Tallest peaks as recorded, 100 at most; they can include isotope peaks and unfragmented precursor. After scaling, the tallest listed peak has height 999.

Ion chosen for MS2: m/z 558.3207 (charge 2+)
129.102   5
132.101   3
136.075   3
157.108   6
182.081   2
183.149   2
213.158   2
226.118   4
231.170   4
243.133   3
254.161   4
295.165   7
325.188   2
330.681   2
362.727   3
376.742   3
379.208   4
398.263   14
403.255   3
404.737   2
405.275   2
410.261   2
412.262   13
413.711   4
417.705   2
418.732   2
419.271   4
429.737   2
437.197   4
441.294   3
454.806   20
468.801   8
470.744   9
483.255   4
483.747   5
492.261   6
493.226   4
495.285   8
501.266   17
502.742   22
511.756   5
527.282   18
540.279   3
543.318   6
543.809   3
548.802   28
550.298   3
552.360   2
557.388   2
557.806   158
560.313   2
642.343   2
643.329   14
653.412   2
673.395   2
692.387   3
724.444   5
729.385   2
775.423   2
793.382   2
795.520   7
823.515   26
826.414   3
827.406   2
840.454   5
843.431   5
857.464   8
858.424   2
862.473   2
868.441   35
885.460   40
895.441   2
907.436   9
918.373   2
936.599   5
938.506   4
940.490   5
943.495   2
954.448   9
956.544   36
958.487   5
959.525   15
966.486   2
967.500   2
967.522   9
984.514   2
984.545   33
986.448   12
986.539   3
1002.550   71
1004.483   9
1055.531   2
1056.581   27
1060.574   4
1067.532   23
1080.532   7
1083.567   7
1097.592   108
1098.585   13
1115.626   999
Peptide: RPRYSPQVL
Certainty: 90%
Lower-ranked matches: none
Share of listed intensity explained: 59%; Bond coverage: 8 of 8; Source protein: MutS protein homolog 5 (MSH5, O43196); Protein positions: 546-554; Species: Homo sapiens; Precursor neutral mass: 1114.627 Da; Order not fixed by the main ion series: none
Fragment matches:
- prec+, 1115.626
- b7+, 885.460
- a8+, 956.544
- b7-NH3+, 868.441
- b8+, 984.545
- y8+, 959.525
- b5-NH3+, 643.329
- y5+, 543.318
- y2+, 231.170
- b6++, 379.208
- b2+, 254.161
- imm(Y), 136.075
- y1+, 132.101
- y7+, 862.473
- b5-H2O+, 642.343
- b8-NH3+, 967.500
- y2-H2O+, 213.158
- b3+, 410.261
- b5++, 330.681
Probably co-isolated: IPNERTM[+15.9949]QL, 2+, precursor 559.29. Ions: b3+ 325.188, y6+ 793.382, y7+ 907.436, y8+ 1004.483

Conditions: The sample originates from Homo sapiens. Recorded for this sample: strain: C1R.B*07:02; material: B-lymphoblastoid cells; genotype: transfected with HLA-B*07:02; treatment: uninfected; extract: HLA class I peptides immunopurified with W6/32 antibody; fraction: pool 5. No enzymatic digestion preceded the measurement of these peptides. Recorded on Q Exactive.